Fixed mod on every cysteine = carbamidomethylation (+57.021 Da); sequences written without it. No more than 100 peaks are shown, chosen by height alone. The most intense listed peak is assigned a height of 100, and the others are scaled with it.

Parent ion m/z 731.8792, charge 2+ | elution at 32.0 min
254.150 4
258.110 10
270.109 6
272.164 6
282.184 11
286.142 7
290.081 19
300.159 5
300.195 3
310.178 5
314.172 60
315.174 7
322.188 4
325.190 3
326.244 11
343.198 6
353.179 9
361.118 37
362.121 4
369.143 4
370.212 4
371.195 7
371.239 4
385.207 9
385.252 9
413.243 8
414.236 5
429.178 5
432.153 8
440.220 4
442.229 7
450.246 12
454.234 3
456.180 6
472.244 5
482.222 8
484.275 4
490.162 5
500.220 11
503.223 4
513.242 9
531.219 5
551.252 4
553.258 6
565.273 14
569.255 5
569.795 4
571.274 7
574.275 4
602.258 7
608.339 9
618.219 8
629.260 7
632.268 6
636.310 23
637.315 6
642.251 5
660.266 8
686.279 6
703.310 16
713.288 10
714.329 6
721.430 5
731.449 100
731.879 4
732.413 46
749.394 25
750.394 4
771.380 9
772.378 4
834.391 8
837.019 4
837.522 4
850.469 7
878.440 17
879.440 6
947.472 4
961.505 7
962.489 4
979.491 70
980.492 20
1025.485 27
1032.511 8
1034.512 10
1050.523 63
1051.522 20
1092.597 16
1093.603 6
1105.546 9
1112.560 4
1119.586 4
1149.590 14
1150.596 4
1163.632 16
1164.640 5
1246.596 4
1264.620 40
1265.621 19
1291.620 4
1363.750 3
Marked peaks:
- 322.188: y2 +FR
- 450.246: y3 +Q
- 565.273: y4 +D
- 636.310: y5 +A
- 749.394: y6 +L
- 878.440: y7 +E
- 979.491: y8 +T
- 1050.523: y9 +A
- 1149.590: y10 +V
- 1264.620: y11 +D
- 314.172: b3 +VVD
- 413.243: b4 +V
- 484.275: b5 +A
- 1032.511: y9-H2O
- 1246.596: y11-H2O
- 731.879: p++
- 286.142: internal DVA
- 385.207: internal VDVA
- 315.174: b3 isotope
- 637.315: y5 isotope
- 750.394: y6 isotope
- 879.440: y7 isotope
- 980.492: y8 isotope
- 1051.522: y9 isotope
- 1150.596: y10 isotope
- 1265.621: y11 isotope
Assignment: VVDVATELADQFR (very strong)
Modifications: none | Molecular formula: C64H103N17O22 | Calculated mass: 1461.7464 Da | Error: -1.7 ppm | Explained intensity: 41% | Bond coverage: 10 of 12 | Species: Myxococcus xanthus
Likely interfering peptide: VSIALEELGLQYK, charge 2, m/z 731.91; its peaks: b3 300.195, y2 310.178, y5 608.339, y6 721.430, y7 850.469, y9 1092.597, y10 1163.632, y12 1363.750

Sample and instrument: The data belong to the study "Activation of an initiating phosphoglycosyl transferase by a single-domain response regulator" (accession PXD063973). Biological source: Myxococcus xanthus DK 1622. Sample conditions: strain: DK1622 background; material: cells. Protein cleavage by trypsin. Fragmentation was carried out by HCD, with Orbitrap Exploris 480 as the instrument.